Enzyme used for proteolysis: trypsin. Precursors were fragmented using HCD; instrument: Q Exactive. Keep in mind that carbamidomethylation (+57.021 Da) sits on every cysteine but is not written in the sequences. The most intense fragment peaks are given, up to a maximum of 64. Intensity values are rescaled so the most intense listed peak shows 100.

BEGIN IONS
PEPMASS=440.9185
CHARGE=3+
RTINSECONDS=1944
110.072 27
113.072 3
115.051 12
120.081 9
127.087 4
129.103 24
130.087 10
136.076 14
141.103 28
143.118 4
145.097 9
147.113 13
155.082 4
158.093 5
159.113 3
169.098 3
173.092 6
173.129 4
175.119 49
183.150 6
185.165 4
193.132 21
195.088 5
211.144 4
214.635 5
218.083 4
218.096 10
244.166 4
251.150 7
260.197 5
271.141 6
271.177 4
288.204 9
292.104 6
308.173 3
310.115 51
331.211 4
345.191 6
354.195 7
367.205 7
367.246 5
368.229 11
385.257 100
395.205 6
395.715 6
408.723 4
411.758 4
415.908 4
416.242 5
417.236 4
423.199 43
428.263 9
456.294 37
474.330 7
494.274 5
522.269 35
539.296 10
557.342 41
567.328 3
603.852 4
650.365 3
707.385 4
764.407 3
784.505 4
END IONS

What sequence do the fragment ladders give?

From precursor m/z 440.9185 and charge 3+, the neutral mass comes to 1319.734 Da.

y ladder, starting at 19.018 for water plus a proton, read from the C-terminus:
y1 175.119: +156.101 = R
y2 288.204: +113.085 = L/I
y3 385.257: +97.053 = P
y4 456.294: +71.037 = A
y5 557.342: +101.048 = T
From the last y ion to the whole peptide (MH+): 763.40 = a gap (residues unknown)

b series, read from the N-terminus, beginning at a proton (1.007):
b 310.115: +309.108 = a gap (residues unknown)
b 423.199: +113.084 = L/I
b 522.269: +99.070 = V
b 764.407: +242.138 = a gap, perhaps E + L/I, or K + N

These steps get as far as (309.108 Da)LV(242.138 Da)TAPLR, leaving the gaps open. Each L may be isoleucine.

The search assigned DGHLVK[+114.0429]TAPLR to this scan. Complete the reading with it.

309.108 Da is DGH, whose residues add up to 309.107.
242.138 Da is K[+114.0429], whose residues add up to 242.138.
Its calculated mass is 1319.731 Da, and the precursor gives 1319.734.

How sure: near certain
Assigned peaks: 110.072 -> H immonium, 141.103 -> internal AP-CO, 145.097 -> internal TA-CO, 155.082 -> internal TA-H2O, 158.093 -> y1-NH3, 169.098 -> internal AP, 173.092 -> internal TA, 175.119 -> y1, 183.150 -> internal PL-CO, 193.132 -> y3^2, 195.088 -> internal GH, 211.144 -> internal PL, 251.150 -> internal HL, 271.177 -> y2-NH3, 288.204 -> y2, 292.104 -> b3-H2O, 308.173 -> internal GHL, 310.115 -> b3, 367.246 -> y3-H2O, 368.229 -> y3-NH3, 385.257 -> y3, 395.205 -> a4, 423.199 -> b4, 456.294 -> y4, 494.274 -> a5, 522.269 -> b5, 557.342 -> y5, 764.407 -> b6